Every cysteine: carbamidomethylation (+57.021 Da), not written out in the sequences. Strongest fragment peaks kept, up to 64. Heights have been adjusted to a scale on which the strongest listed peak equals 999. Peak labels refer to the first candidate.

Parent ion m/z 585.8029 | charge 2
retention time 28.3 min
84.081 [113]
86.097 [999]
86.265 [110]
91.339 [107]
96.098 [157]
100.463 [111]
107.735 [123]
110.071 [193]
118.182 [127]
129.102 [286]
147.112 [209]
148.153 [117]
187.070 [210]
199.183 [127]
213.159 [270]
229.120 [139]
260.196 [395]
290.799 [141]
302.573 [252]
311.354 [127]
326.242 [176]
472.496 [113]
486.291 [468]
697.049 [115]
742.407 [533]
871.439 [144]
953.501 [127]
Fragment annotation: 84.081 imm(K-NH3), 86.097 imm(L/I), 129.102 y1-H2O, 147.112 y1, 187.070 b2, 260.196 y2, 486.291 y4, 742.407 y7, 871.439 y8
Candidate peptides:
- ADIEGAQPELK, firm
Monoisotopic mass: 1169.5928 Da | Precursor error: -1.3 ppm | Explained intensity: 56% | Backbone bonds with an ion: 6 of 10 | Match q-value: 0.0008 | Precursor neutral mass: 1169.591 Da | Order taken from the database: A1-D2, G5-Q7, P8-E9

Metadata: The sample material stems from Aspergillus brasiliensis CBS 101740. Sample conditions: strain: CBS 101740; material: conidia; treatment: pulsed light; dose: 1.24 J/cm2. Cleaved with trypsin. The experiment used Q Exactive HF as its mass spectrometer.